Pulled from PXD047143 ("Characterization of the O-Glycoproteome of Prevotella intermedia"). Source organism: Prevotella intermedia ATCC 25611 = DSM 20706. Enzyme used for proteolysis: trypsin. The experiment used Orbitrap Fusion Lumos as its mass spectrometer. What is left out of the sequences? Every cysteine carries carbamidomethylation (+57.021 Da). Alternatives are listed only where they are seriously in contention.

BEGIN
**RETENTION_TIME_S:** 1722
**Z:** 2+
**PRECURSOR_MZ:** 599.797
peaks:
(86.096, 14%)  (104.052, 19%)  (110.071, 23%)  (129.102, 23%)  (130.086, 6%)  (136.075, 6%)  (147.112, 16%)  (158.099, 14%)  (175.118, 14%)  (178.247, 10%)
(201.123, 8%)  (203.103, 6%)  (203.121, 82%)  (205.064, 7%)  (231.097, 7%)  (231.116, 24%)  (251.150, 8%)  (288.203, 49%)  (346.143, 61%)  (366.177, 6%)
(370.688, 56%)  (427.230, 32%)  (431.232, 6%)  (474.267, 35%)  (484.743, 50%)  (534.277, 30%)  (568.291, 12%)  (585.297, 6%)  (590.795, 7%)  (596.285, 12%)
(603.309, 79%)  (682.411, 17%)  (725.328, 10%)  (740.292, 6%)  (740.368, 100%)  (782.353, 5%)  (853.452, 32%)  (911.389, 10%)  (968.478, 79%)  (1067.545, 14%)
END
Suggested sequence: MVDLHEGEIR (prob. 99%)
Cleavages seen: 9 of 9
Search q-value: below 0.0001
Order taken from the database: none
Fragment assignments:
mz,ion
175.118,y1
288.203,y2
474.267,y4
603.309,y5
740.368,y6
370.688,y6++
853.452,y7
427.230,y7++
968.478,y8
484.743,y8++
1067.545,y9
534.277,y9++
231.116,b2
346.143,b3
596.285,b5
725.328,b6
782.353,b7
911.389,b8
585.297,y5-H2O
203.121,a2
568.291,a5
590.795,precursor-H2O++
251.150,internal LH
366.177,internal DLH
86.096,L/I immonium
104.052,M immonium
110.071,H immonium